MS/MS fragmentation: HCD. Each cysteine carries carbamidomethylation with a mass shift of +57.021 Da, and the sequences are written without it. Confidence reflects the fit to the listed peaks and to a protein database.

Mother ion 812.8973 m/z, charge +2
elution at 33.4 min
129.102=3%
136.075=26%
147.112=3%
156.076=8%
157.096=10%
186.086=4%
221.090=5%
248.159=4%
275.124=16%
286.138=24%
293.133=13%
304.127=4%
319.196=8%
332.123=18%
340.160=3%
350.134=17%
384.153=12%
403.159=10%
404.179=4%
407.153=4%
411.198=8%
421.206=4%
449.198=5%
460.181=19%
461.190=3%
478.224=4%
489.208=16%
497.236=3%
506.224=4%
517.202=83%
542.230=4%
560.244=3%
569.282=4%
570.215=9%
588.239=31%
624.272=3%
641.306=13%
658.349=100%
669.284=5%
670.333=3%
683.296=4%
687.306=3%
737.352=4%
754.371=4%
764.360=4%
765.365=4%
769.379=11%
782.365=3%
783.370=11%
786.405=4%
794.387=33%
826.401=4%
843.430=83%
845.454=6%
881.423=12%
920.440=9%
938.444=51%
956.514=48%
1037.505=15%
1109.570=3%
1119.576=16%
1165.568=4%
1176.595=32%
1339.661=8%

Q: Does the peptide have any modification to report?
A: Yes - deamidation on N11.

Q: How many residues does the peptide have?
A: The peptide is 15 residues long.

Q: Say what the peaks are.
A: y6+ (658.35), y7+ (786.41), y8+ (843.43), y9+ (956.51), y10+ (1119.58), y11+ (1176.60), y12+ (1339.66), y12++ (670.33), b2+ (157.10), b3+ (286.14), b4+ (449.20), b5+ (506.22), b6+ (669.28), b7+ (782.37), y7-NH3+ (769.38), y8-NH3+ (826.40), b7-H2O+ (764.36), a2+ (129.10), a4+ (421.21), a5+ (478.22), a7+ (754.37), GQ internal (186.09), YG internal (221.09), GEY-H2O internal (332.12), GEY internal (350.13), YGY internal (384.15), GEYG internal (407.15), YGYL internal (497.24), Imm-Y (136.08)

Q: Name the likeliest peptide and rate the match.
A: VGEYGYLGQPN[Deamidated]AVRT
Confidence: high

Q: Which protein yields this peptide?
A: Homeobox protein Hox-A1 (HOXA1, P49639), residues 220 to 234.